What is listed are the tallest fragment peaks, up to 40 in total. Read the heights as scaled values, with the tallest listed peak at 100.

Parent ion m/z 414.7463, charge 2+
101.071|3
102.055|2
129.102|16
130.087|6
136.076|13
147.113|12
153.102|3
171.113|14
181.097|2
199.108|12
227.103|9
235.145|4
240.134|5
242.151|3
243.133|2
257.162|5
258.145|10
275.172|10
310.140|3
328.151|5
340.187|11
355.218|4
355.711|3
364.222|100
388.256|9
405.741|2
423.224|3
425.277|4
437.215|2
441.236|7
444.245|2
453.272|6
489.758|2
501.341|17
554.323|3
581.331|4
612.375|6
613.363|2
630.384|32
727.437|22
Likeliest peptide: TPELIQK
ID confidence: near certain, 99%
Modified residues: none | Theoretical neutral mass: 827.4753 Da | Mass error: +3.3 ppm | Intensity explained: 91% | Backbone bonds with an ion: 6 of 6 | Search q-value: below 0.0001 | From protein: Large ribosomal subunit protein eL18 (rpl18e, Q6LXM7) | Protein positions: 11-17 | Taxon: Methanococcus maripaludis | Measured neutral mass: 827.478 Da | Residues whose order the peaks leave open: none
Fragment assignments: 147.113 (y1 +K) | 275.172 (y2 +Q) | 388.256 (y3 +I) | 501.341 (y4 +L) | 630.384 (y5 +E) | 727.437 (y6 +P) | 364.222 (y6(2+)) | 199.108 (b2 +TP) | 328.151 (b3 +E) | 441.236 (b4 +L) | 554.323 (b5 +I) | 129.102 (y1-H2O) | 130.087 (y1-NH3) | 257.162 (y2-H2O) | 258.145 (y2-NH3) | 612.375 (y5-H2O) | 613.363 (y5-NH3) | 355.218 (y6-H2O(2+)) | 355.711 (y6-NH3(2+)) | 181.097 (b2-H2O) | 310.140 (b3-H2O) | 423.224 (b4-H2O) | 171.113 (a2) | 405.741 (parent-H2O(2+)) | 227.103 (int. PE) | 242.151 (int. IQ) | 243.133 (int. EL) | 340.187 (int. PEL) | 453.272 (int. PELI) | 581.331 (int. PELIQ) | 101.071 (immonium Q) | 102.055 (immonium E)

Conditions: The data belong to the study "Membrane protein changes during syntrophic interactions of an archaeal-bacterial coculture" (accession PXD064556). The study covers Nitratidesulfovibrio vulgaris str. Hildenborough and Methanococcus maripaludis S2. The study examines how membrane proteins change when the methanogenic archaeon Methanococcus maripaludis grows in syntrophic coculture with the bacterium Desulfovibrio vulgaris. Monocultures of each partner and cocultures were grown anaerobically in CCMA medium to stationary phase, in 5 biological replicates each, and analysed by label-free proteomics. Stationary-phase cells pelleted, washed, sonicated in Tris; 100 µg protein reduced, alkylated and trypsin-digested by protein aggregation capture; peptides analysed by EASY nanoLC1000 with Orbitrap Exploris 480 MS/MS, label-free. The protease used was trypsin. Fragment spectra were generated by HCD and measured on Orbitrap Exploris 480.